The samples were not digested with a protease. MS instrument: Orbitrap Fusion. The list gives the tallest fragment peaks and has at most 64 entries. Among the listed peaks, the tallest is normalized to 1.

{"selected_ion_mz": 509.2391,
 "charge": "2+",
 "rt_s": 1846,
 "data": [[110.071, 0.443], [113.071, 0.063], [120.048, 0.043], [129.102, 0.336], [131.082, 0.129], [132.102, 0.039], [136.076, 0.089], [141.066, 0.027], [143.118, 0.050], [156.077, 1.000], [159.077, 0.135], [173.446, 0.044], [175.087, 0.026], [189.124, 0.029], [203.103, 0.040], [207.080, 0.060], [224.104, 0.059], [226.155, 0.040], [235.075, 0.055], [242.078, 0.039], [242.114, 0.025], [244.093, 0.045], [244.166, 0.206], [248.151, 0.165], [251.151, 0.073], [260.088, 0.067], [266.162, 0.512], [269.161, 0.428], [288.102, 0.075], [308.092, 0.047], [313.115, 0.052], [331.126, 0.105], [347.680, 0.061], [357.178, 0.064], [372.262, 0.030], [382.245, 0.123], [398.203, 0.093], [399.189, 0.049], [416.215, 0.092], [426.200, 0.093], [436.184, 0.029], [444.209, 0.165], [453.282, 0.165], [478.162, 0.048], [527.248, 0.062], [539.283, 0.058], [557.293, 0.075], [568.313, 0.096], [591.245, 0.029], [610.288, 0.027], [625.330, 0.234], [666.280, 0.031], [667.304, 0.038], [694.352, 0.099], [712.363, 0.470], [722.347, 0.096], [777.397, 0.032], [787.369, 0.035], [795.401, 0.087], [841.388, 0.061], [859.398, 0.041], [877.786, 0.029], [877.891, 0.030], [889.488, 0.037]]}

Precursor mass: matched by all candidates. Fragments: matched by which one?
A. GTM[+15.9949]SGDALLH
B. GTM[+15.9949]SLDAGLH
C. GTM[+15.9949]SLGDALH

A; GTM[+15.9949]SGDALLH. Match counts for b and y ions: 9 for A, 6 for B and 6 for C.

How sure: confident
Annotated peaks:
110.071: imm(H)
131.082: a2
141.066: b2-H2O
156.077: y1
159.077: b2
207.080: internal M[+15.9949]S-CO
235.075: internal M[+15.9949]S
242.078: internal SGD-H2O
242.114: b3-CH4SO
244.093: internal GDA
251.151: y2-H2O
260.088: internal SGD
269.161: y2
288.102: b3-H2O
331.126: internal SGDA
347.680: y7-H2O 2+
357.178: internal GDAL
382.245: y3
453.282: y4
568.313: y5
625.330: y6
694.352: y7-H2O
712.363: y7
795.401: y8-CH4SO
841.388: y8-H2O
859.398: y8